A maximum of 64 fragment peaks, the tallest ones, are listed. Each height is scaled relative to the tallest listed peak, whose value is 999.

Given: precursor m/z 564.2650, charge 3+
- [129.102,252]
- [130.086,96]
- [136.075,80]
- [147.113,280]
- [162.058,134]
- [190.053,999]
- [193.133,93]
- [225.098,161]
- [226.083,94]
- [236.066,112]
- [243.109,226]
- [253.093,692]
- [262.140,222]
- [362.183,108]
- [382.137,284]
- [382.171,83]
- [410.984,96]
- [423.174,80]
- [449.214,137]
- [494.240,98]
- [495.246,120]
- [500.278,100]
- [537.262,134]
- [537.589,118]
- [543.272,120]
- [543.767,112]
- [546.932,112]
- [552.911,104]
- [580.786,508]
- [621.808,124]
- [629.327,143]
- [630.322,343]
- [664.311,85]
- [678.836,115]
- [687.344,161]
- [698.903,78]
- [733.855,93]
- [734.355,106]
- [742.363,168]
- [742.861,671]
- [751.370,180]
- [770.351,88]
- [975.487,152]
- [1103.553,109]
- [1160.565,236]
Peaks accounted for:
147.11,y1 +K
262.14,y2 +D
975.49,y8
1103.55,y9 +Q
1160.57,y10 +G
580.79,y10++
630.32,y11++ +V
687.34,y12++ +N
751.37,y13++ +Q
190.05,b1 +[+42.0106]-M[+15.9949]
129.10,y1-H2O
130.09,y1-NH3
543.27,y9-H2O++
543.77,y9-NH3++
621.81,y11-NH3++
678.84,y12-NH3++
742.36,y13-H2O++
742.86,y13-NH3++
162.06,a1
243.11,internal-QN
What it could be:
  [+42.0106]-M[+15.9949]QNVGQSENRNIDK [very high, 99%]
Mods: acetylation on the N-terminus and oxidation on M1 | Molecular formula: C66H111N23O27S | Monoisotopic mass: 1689.7740 Da | Precursor mass error: -0.5 ppm | Bond coverage: 8 of 13 | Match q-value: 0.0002 | Protein match: Ankyrin repeat domain-containing protein 17 isoform X1 (LOC113496677, A0A7E5VUF2) | Position in protein: 1-14 | Neutral mass: 1689.773 Da | Residues whose order the peaks leave open: S7-I12

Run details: organism=Trichoplusia ni. Recorded for this sample: strain: High Five cells; material: purified recombinant human UBR4/KCMF1/CALM1 complex with copurified insect proteins; extract: HisTrap affinity and size-exclusion purification. Digest: trypsin. Mass spectrometer Orbitrap Exploris 480, fragmentation HCD.